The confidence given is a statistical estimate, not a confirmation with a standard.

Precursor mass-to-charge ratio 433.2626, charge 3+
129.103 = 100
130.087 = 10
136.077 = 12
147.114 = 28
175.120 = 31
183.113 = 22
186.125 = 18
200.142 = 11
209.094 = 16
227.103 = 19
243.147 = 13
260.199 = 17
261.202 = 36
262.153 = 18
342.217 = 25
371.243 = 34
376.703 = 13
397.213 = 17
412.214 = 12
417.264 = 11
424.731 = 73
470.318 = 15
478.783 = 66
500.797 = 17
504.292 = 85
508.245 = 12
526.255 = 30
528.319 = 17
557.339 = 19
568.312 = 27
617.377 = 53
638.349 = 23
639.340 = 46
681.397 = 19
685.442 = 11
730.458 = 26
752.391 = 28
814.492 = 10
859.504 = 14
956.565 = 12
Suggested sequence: NKVPEILSNKR, 99%
Bonds covered: 8 of 10; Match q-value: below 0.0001; Source protein: ATP-dependent Clp protease ATP-binding subunit signature (DEACI_0692, A0A8S0VVS2); Protein positions: 237-247; Species: Acididesulfobacillus acetoxydans; Measured neutral mass: 1296.766 Da; Order not shown by the fragments: N1-K2, N9-K10
Annotated peaks:
| m/z | ion |
|---|---|
| 175.120 | y1 |
| 243.147 | b2 |
| 342.217 | b3 |
| 417.264 | y3 |
| 478.783 | y8++ |
| 504.292 | y4 |
| 528.319 | y9++ |
| 568.312 | b5 |
| 617.377 | y5 |
| 681.397 | b6 |
| 730.458 | y6 |
| 859.504 | y7 |
| 956.565 | y8 |

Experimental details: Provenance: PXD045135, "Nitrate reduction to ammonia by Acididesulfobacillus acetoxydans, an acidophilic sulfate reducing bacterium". Material from Acididesulfobacillus acetoxydans was analysed. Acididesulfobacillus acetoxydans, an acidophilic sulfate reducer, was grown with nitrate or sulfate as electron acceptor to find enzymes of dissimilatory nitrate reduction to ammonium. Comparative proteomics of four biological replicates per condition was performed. Sample details: strain: DSM 29876; material: cells; medium: anoxic basal medium with glycerol and yeast extract; time: mid-exponential phase; treatment: nitrate as electron acceptor (20 mM nitrate). Protease: trypsin. Mass spectrometer: Orbitrap Exploris 480. Fragmentation method: HCD.